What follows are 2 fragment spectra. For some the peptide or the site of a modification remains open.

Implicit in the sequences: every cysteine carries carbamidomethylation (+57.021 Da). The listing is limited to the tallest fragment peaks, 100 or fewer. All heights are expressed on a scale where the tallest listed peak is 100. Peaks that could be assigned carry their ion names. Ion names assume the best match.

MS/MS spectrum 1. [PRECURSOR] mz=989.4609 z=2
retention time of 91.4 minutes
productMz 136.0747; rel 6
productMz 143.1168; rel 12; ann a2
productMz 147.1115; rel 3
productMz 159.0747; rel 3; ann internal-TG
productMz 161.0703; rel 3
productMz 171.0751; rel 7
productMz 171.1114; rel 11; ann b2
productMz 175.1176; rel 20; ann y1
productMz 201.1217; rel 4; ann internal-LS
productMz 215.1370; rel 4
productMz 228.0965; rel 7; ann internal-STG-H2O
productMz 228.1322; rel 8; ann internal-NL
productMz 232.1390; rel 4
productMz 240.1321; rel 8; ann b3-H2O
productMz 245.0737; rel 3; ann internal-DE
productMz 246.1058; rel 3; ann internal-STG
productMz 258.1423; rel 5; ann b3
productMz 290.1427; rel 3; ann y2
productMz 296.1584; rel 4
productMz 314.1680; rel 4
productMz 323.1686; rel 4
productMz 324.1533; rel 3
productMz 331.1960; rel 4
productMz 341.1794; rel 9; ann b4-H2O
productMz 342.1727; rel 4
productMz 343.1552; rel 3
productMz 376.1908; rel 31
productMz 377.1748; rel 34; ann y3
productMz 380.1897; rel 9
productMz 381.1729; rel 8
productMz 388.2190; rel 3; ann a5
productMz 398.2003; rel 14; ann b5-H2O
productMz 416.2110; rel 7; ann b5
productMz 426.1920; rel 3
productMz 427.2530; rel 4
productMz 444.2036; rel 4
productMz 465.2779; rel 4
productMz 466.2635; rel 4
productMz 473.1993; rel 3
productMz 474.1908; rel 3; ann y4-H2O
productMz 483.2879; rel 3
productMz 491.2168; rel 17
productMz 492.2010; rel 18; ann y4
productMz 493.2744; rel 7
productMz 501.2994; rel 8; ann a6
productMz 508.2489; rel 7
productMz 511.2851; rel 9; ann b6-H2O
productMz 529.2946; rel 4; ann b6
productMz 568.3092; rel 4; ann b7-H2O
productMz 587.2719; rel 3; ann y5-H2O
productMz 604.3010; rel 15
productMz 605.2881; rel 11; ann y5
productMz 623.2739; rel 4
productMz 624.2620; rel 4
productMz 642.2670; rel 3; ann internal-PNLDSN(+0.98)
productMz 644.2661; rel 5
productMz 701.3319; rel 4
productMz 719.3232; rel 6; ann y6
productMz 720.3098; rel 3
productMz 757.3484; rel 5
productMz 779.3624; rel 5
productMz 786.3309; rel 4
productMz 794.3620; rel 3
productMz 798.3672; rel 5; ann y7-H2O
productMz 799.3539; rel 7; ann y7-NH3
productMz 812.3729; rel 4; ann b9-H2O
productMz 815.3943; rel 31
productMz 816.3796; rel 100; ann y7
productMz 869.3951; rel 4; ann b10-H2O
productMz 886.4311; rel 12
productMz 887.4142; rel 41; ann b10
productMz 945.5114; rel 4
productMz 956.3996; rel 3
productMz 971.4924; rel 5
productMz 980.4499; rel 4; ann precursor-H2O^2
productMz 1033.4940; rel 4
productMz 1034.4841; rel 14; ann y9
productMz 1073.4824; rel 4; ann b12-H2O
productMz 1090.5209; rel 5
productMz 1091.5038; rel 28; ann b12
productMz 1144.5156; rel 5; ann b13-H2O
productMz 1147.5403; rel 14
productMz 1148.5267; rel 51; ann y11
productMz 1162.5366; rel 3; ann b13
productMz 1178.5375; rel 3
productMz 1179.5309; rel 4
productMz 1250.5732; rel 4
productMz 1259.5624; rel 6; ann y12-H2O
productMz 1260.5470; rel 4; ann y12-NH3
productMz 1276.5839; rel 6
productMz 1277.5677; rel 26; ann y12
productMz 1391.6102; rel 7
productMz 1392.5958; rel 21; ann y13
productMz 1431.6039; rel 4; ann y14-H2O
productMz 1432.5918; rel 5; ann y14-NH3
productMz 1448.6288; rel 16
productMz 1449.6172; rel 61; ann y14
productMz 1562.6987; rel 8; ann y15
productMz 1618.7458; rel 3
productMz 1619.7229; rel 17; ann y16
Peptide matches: {"GLSTGLGDEGGFAPNLDSN(+0.98)R": "favoured, 70%", "GLSTGLGDEGGFAPN(+0.98)LDSNR": "outside chance, 25%"}
The site of the modification is ambiguous.

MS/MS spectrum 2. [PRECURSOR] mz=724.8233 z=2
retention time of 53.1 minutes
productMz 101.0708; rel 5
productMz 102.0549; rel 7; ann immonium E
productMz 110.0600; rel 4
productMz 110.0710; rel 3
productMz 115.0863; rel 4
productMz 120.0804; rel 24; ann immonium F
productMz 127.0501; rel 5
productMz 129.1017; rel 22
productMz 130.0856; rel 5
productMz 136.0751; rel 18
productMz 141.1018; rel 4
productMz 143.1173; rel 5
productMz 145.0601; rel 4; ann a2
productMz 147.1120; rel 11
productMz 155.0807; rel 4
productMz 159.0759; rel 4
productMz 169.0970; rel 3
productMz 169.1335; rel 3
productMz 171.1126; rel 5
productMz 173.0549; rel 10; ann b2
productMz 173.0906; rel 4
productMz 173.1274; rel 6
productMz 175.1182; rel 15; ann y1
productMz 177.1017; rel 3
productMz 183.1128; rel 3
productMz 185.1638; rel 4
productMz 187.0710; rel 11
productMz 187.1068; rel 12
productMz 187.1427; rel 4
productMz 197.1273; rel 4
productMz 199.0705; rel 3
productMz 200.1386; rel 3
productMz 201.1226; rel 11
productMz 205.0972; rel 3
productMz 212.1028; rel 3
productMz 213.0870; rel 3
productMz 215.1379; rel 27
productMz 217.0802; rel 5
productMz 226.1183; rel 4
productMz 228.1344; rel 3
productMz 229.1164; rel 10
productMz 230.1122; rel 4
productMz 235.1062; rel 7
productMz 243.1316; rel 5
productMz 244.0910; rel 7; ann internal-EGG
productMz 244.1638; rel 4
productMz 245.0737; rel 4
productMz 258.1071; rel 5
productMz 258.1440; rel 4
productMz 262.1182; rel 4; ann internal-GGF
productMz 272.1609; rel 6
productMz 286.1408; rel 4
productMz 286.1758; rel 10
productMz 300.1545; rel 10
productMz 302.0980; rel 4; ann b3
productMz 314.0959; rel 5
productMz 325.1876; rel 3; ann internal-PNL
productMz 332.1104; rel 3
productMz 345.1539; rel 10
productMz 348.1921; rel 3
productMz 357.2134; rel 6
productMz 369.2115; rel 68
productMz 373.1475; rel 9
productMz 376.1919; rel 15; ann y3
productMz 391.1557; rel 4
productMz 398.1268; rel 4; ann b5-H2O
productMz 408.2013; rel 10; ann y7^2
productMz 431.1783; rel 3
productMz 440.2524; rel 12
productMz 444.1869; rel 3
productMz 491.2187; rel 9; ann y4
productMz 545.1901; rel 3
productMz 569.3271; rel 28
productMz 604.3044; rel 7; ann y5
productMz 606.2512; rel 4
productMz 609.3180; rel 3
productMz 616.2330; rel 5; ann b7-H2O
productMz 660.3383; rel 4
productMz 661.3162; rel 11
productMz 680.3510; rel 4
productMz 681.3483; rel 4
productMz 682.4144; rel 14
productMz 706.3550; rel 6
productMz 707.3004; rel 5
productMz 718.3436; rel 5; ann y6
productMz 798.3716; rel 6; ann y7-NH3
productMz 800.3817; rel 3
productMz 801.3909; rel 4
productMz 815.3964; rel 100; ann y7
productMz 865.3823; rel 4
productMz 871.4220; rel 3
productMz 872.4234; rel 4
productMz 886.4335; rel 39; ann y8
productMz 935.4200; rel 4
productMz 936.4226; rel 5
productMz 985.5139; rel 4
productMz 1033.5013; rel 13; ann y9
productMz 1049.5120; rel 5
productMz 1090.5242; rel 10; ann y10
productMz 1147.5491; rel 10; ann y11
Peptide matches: {"GDEGGFAPNLDSNR": "secure, 99%"}
Modified residues: none | Molecular formula: C59H89N19O24 | Precursor error: -0.5 ppm | Matched intensity: 36% | Backbone bonds with an ion: 11 of 13

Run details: The digesting enzyme was trypsin. Instrument = Q Exactive Plus; fragmentation = HCD.